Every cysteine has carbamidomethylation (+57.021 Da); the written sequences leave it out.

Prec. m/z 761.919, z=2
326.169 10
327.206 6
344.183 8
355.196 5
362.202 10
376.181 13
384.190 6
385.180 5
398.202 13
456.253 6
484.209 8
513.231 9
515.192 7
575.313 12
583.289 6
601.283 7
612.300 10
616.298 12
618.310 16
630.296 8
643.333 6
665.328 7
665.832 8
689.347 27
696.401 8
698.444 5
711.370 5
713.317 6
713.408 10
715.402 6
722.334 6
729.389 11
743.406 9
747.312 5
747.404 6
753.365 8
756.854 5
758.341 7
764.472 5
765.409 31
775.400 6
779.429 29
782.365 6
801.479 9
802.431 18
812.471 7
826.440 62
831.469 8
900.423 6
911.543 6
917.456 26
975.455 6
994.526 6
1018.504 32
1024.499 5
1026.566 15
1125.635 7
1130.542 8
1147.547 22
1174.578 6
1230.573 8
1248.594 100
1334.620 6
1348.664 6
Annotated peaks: 713.408: y7 | 812.471: y8 +V | 911.543: y9 +V | 1026.566: y10 +D | 1125.635: y11 +V | 398.202: b4 | 612.300: b6 +VD | 711.370: b7 +V
Ranking:
1) (ac)-VGQAVDVVGQAGRPK [30%]

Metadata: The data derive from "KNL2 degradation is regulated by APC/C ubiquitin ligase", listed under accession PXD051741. Organism: Arabidopsis thaliana. The protease here was trypsin. The mass spectrometer was maXis.